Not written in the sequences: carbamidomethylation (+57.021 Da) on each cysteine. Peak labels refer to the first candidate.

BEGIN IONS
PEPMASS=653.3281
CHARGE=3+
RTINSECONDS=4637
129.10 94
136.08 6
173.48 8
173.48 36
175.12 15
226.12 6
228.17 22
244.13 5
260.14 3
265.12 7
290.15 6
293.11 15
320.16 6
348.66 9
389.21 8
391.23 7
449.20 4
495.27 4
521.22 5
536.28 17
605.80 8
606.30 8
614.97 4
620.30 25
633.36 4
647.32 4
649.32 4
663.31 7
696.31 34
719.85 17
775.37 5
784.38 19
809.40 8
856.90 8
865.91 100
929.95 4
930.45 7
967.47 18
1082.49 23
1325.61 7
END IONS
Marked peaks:
mz,ion
175.12,y1
290.15,y2
389.21,y3
536.28,y4
696.31,y5
348.66,y5++
809.40,y6
967.47,y8
1082.49,y9
605.80,y10++
1325.61,y11
663.31,y11++
719.85,y12++
784.38,y13++
865.91,y14++
929.95,y15++
620.30,y15+++
228.17,b2
391.23,b3
633.36,b5
775.37,y13-H2O++
856.90,y14-H2O++
647.32,prec-H2O+++
244.13,internal DK
265.12,internal YE-CO
293.11,internal YE
521.22,internal YELD
136.08,imm Y
606.30,y10++ isotope
930.45,y15++ isotope
ID: VKYELDKDTGLCFVDR
Conf.: very strong
PTMs: only the fixed ones
Error: +0.5 ppm
Matched intensity: 71%
Bond coverage: 14 of 15
Source protein: Soluble inorganic pyrophosphatase 2 (ppa2, Q949J1)
Species: Chlamydomonas reinhardtii
Observed mass: 1956.962 Da

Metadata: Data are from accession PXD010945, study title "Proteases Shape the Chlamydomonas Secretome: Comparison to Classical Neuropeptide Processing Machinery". Sample species: Chlamydomonas reinhardtii. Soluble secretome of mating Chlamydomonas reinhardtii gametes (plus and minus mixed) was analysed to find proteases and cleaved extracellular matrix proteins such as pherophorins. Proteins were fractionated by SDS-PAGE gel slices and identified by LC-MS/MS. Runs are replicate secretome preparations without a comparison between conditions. Recorded for this sample: material: soluble secretome of mating gametes; extract: SDS-PAGE gel slice, tryptic digest. Protein digestion was performed with trypsin. Mass spectrometer Orbitrap Fusion, fragmentation HCD.